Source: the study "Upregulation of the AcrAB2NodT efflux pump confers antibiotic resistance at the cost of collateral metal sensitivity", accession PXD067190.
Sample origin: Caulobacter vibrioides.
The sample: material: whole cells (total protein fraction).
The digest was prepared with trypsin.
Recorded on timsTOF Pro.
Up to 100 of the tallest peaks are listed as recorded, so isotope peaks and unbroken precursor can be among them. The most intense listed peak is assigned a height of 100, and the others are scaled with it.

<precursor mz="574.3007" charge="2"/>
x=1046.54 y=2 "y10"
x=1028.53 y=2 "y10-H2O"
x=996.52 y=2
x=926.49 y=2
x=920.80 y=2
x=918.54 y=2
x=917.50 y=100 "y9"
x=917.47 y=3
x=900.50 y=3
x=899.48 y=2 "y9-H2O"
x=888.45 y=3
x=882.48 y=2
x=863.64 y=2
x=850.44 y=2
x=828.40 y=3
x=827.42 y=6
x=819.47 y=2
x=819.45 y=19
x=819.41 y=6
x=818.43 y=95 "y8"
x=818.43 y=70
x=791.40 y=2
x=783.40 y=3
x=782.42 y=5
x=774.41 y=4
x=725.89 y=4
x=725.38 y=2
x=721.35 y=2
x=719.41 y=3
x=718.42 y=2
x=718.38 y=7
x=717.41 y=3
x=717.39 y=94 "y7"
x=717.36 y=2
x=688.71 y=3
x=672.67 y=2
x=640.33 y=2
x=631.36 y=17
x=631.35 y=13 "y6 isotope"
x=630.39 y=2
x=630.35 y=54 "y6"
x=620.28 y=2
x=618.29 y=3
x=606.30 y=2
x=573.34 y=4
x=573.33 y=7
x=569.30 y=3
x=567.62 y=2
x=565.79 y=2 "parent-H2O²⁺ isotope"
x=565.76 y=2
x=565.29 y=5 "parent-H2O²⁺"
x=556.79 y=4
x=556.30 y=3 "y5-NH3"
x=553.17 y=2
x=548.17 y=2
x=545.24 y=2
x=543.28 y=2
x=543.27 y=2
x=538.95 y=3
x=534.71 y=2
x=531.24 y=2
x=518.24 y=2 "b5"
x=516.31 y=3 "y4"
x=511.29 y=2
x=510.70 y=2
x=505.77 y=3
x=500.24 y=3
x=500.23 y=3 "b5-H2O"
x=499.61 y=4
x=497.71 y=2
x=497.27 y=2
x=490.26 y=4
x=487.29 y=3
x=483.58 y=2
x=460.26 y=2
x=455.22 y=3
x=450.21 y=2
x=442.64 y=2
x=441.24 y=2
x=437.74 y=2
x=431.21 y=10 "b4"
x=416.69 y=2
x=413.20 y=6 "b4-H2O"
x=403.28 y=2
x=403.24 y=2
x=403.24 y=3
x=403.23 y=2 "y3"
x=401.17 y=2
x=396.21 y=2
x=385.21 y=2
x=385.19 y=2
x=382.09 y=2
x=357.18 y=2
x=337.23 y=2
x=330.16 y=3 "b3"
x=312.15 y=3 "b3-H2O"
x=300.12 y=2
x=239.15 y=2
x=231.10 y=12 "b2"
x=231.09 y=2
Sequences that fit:
1. TEVTSGGIEVR | 0.99
Modified residues: none | Chemical formula: C47H82N14O19 | Cleavages seen: 7 of 10 | Observed mass: 1146.587 Da | Peptide ends: one end was not made by the enzyme | Stretches of unproven order: E9-R11